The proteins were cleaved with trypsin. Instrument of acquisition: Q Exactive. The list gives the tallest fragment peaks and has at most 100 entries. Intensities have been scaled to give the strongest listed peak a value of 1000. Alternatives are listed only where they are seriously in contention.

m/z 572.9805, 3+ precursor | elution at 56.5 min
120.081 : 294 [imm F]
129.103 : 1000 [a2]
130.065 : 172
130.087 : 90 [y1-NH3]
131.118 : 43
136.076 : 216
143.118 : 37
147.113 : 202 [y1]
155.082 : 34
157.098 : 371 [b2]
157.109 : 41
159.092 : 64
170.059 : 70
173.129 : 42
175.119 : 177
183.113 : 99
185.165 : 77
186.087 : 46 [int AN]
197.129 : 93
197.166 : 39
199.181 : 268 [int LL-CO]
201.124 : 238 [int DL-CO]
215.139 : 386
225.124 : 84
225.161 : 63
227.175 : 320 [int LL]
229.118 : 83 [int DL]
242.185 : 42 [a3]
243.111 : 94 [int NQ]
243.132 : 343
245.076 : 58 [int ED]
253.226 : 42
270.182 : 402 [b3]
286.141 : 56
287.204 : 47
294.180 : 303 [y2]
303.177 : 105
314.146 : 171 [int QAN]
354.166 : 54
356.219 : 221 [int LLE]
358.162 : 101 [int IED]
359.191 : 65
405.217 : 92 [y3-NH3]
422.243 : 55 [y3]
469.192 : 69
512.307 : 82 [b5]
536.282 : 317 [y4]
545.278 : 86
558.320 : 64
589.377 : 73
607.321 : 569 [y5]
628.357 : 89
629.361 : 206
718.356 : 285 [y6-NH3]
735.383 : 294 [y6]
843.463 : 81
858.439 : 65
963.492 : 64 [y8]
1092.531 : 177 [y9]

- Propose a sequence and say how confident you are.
  GVLLEIEDLQANQFK - secure